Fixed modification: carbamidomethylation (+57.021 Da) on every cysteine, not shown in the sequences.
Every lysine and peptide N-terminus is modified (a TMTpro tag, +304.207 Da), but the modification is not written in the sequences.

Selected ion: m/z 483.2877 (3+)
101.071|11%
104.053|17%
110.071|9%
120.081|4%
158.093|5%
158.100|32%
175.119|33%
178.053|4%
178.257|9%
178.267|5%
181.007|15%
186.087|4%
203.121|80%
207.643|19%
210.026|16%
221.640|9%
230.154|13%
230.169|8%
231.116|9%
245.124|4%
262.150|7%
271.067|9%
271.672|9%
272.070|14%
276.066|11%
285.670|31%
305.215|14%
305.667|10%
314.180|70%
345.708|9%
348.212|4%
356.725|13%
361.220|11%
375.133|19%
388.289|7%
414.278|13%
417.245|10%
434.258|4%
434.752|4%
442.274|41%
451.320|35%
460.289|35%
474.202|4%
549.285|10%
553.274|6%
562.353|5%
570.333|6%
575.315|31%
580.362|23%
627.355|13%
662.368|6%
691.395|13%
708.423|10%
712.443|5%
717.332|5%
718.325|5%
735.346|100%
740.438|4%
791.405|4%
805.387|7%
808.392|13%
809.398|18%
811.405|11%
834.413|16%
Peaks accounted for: y1 +K at 451.320, y2 +E at 580.362, y3 +Q at 708.423, b1 +H at 442.274, b1++ at 221.640, b2 +Q at 570.333, b2++ at 285.670, b3 +G at 627.355, b3++ at 314.180, b4 +L at 740.438, b5++ +Q at 434.752, y2-H2O at 562.353, y3-NH3 at 691.395, y3-H2O++ at 345.708, b3-NH3++ at 305.667, a1 at 414.278, a4 at 712.443, imm. Q at 101.071, imm. H at 110.071, tag ion at 305.215
Best hit: HQGLQEK
Conf.: 99%
Modifications: only the fixed ones | Formula: C51[13C]14H108N14[15N]4O18 | Share of listed intensity explained: 34% | Bonds covered: 6 of 6 | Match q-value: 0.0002 | Organism: Mus musculus | Neutral mass: 1446.841 Da | Stretches of unproven order: none

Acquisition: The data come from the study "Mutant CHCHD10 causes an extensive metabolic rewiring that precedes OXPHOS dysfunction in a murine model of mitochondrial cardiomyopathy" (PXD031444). Origin (species): Mus musculus. Digestion was done with trypsin. Mass spectrometer: Orbitrap Fusion Lumos. Fragmentation method: HCD.